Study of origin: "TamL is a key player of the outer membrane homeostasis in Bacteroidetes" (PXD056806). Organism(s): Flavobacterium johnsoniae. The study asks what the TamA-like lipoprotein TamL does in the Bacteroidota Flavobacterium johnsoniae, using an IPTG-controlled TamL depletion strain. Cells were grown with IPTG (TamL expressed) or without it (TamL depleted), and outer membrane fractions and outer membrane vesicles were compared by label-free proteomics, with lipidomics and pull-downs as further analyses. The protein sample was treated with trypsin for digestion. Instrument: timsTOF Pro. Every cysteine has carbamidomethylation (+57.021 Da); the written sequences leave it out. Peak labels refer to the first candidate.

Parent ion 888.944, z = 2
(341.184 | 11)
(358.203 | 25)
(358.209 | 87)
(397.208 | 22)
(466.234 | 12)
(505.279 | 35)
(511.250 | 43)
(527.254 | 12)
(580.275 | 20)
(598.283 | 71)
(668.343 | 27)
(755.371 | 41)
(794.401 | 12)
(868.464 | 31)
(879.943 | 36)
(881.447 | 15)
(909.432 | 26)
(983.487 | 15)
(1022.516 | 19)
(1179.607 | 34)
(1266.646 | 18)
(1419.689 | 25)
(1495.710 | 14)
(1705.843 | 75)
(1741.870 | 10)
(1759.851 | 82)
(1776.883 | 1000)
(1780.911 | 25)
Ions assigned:
- y3-NH3, 341.18
- y3, 358.21
- b4, 397.21
- y4, 505.28
- b5, 511.25
- b6-H2O, 580.28
- b6, 598.28
- y5, 668.34
- y6, 755.37
- b8, 794.40
- y7, 868.46
- prec-H2O 2+, 879.94
- b9, 909.43
- y8, 983.49
- b10, 1022.52
- y10, 1179.61
- y11, 1266.65
- b13, 1419.69
- y13, 1495.71
- y15, 1705.84
- prec, 1776.88
ID: APLDNSPVDISYFPNK
ID confidence: firm, 99%
Chemical formula: C81H121N19O26 | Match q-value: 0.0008 | Source protein: DUF2911 domain-containing protein (SAMN05444388_11275, A0A1M5TY20) | Location: 26-41 | Protein's organism: Flavobacterium johnsoniae | Stretches of unproven order: P2-L3, P7-V8, P14-K16